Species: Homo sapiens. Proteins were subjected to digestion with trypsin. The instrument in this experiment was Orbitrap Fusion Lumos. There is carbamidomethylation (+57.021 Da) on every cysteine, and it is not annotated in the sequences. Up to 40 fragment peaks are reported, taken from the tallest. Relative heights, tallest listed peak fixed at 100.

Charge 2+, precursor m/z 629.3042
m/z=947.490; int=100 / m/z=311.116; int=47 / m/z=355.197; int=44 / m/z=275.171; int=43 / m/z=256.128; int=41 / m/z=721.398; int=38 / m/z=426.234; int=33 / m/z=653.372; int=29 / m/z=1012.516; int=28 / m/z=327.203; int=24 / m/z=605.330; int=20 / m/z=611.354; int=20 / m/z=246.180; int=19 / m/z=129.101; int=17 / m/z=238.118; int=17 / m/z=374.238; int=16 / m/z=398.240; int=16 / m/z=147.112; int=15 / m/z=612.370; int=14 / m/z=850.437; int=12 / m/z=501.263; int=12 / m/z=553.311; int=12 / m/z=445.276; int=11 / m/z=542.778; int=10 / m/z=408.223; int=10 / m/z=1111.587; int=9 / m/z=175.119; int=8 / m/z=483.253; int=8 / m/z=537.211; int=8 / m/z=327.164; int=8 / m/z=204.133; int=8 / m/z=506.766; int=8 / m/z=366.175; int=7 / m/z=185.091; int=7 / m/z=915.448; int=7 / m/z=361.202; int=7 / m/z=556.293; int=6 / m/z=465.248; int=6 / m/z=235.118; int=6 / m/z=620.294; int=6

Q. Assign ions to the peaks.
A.
175.119,y1
553.311,y5
721.398,y7
361.202,y7^2+
850.437,y8
947.490,y9
542.778,y10^2+
311.116,b2
537.211,b4
465.248,y9-H2O^2+
620.294,parent-H2O^2+

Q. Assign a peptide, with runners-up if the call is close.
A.
1) [+42.0106]-MHPEPAPPPSR [near certain]
Likely interfering peptide: KRPVGDPFDVK (2+), giving y1 147.112, y2 246.180, y5 605.330, b6 653.372, b9 1012.516, b10 1111.587